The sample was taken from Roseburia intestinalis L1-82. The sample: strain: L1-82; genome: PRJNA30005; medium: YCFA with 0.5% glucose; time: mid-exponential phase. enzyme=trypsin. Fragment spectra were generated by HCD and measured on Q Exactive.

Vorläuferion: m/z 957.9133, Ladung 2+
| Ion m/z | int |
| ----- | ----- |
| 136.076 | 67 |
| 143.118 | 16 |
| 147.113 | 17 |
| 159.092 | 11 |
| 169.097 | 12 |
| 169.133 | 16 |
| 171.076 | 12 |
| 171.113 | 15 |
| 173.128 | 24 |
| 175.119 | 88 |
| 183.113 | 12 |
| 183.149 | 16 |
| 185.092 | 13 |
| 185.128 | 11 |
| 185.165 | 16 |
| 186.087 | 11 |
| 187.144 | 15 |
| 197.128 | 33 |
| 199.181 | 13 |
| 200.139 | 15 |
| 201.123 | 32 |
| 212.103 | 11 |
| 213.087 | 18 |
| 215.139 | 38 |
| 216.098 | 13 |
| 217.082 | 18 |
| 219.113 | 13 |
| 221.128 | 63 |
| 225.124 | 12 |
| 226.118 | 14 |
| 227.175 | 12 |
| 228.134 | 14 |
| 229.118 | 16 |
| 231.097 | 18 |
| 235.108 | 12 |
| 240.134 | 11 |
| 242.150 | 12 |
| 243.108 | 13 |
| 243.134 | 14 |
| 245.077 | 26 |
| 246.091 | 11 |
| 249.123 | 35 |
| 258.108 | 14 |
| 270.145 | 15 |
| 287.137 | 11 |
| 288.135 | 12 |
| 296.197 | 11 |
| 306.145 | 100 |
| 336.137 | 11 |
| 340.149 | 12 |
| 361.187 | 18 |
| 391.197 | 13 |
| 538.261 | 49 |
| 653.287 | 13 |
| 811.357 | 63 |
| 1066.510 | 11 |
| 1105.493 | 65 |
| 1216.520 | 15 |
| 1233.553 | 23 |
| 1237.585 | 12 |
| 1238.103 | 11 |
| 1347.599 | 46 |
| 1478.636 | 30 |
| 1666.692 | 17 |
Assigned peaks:
175.12 → y1+
217.08 → int(TD)
221.13 → a2+
235.11 → int(FS)
243.11 → int(NQ)
246.09 → int(MN)
249.12 → b2+
287.14 → y2-NH3+
288.14 → b3-H2O+
306.15 → b3+
336.14 → int(FGM)
391.20 → y3+
538.26 → y4+
653.29 → y5+
811.36 → y7+
1105.49 → y9+
1216.52 → y10-NH3+
1233.55 → y10+
1347.60 → y11+
1478.64 → y12+
1666.69 → y14+
Candidates:
* TFGMMNQFFGTDFSER | secure
PTMs: none | Calculated mass: 1913.8077 Da | Bonds covered: 11 of 15 | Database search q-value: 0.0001 | Residues whose order the peaks leave open: T1-F2, G10-T11, S14-E15